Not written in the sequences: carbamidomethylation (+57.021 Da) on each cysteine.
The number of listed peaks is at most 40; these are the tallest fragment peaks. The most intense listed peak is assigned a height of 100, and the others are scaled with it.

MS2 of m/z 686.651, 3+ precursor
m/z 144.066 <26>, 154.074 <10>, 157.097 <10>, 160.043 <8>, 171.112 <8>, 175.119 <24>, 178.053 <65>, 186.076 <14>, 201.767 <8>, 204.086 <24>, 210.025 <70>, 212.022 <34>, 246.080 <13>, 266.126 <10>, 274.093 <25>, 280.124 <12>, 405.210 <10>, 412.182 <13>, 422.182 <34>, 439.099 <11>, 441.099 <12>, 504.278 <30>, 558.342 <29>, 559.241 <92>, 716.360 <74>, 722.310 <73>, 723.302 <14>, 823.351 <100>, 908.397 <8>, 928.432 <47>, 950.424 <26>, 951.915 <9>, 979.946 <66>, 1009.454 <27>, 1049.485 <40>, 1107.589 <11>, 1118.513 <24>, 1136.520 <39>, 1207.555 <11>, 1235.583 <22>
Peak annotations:
| m/z | ion |
|---|---|
| 823.351 | y6 |
| 559.241 | y4 |
| 722.310 | y5 |
| 979.946 | y16++ |
| 1049.485 | b9 |
| 1136.520 | b10 |
| 422.182 | y3 |
| 1009.454 | y8 |
| 1118.513 | b10-H2O |
| 175.119 | y1 |
| 1235.583 | b11 |
| 412.182 | y6++ |
| 280.124 | y4++ |
| 157.097 | b2 |
Proposed peptides: {"VGSQ(deam)YRLEDSVTYHCSR": "90%"}
PTMs: deamidation on Q4
Elemental formula: C86H132N26O31S
Monoisotopic mass: 2056.9273 Da
Protein: Complement factor B (CFB, P00751)
Taxon: Homo sapiens
Measured neutral mass: 2056.931 Da

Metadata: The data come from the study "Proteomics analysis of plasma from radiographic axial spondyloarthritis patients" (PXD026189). The origin of the sample is Homo sapiens. Sample conditions: material: depleted plasma; treatment: adalimumab; clinical group: axial spondyloarthritis, non-responder. enzyme=trypsin. MS/MS acquired on Q Exactive HF.